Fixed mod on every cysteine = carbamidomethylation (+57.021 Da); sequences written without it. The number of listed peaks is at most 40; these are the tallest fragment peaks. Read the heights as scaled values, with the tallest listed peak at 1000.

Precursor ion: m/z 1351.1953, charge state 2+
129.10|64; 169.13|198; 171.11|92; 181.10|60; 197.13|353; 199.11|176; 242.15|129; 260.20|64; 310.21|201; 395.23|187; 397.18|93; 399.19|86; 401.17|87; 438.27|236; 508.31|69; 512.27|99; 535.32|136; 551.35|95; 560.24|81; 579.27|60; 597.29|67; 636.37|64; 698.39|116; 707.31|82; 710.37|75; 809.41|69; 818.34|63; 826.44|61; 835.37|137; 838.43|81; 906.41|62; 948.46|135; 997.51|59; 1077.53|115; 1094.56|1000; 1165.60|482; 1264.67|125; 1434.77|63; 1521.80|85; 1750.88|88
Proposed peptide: SDPTPVIQINDSGLVAPGNQYFQIK
Confidence: confident, 99%
Formula: C121H189N31O39
Calculated monoisotopic mass: 2700.3759 Da
Precursor mass error: +0.1 ppm
Intensity explained: 90%
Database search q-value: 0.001
Residues whose order the peaks leave open: S1-T4, P5-V6, N10-D11, G13-L14, G18-N19, F22-Q23, I24-K25
Annotation:
260.20  y2
535.32  y4
698.39  y5
826.44  y6
997.51  y8
1094.56  y9
1165.60  y10
1264.67  y11
1434.77  y13
1521.80  y14
1750.88  y16
401.17  b4
597.29  b6
710.37  b7
838.43  b8
129.10  y1-18
809.41  y6-17
1077.53  y9-17
579.27  b6-18
169.13  int. PV-28
171.11  int. GL
181.10  int. PT-18
197.13  int. PV
199.11  int. PT
242.15  int. IQ
310.21  int. PVI
395.23  int. PTPV
397.18  int. PGNQ
438.27  int. PVIQ
508.31  int. PTPVI
551.35  int. PVIQI
560.24  int. PGNQY
636.37  int. PTPVIQ
707.31  int. PGNQYF

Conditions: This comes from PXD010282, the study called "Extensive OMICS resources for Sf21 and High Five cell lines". Organisms in this study: Spodoptera frugiperda and Trichoplusia ni. Sample details: strain: Sf21; material: cells; extract: tryptic peptides, high pH reversed-phase prefractionated; method: MaxQuant Andromeda peak list, HCD FTMS. The digest was prepared with trypsin. Where isotope peaks gave a fragment's charge, it was converted to its singly charged m/z.